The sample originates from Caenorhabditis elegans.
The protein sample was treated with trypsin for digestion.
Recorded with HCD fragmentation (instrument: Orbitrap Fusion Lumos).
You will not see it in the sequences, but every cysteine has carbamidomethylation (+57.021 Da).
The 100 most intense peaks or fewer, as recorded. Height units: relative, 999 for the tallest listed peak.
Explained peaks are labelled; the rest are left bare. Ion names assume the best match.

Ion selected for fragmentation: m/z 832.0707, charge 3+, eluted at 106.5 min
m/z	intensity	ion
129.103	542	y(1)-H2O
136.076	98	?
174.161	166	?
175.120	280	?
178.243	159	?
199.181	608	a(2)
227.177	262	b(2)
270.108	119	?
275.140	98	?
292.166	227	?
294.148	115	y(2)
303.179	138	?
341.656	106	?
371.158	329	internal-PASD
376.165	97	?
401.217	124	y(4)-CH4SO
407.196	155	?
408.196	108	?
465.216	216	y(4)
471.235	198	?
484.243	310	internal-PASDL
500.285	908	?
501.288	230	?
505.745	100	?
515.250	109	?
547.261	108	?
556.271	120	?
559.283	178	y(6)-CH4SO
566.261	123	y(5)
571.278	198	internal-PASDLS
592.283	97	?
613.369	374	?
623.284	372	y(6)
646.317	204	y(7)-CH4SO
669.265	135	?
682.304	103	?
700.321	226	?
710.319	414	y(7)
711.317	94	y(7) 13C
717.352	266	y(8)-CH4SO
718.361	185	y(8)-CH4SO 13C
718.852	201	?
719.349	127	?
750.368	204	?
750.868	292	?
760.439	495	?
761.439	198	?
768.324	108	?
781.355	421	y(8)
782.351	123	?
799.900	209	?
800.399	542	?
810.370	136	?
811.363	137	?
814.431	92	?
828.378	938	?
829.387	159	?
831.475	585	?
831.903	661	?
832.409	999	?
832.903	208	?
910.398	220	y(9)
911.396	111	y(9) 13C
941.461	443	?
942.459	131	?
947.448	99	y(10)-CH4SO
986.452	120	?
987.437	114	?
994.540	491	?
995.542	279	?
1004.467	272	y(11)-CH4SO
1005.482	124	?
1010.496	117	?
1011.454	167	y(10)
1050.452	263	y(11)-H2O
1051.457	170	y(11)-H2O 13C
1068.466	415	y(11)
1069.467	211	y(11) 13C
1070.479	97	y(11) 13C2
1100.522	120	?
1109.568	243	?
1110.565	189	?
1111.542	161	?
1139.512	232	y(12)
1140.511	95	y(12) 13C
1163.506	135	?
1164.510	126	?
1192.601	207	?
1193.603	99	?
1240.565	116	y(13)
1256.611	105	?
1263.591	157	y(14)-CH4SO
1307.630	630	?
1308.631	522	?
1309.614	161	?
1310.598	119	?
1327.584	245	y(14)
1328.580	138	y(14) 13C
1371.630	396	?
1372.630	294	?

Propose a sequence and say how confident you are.
IIPASDLSEQISTAGTEASGTGNM(ox)K
Posterior probability: 99%

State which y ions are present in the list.
y2, y4, y5, y6, y7, y8, y9, y10, y11, y12, y13 and y14.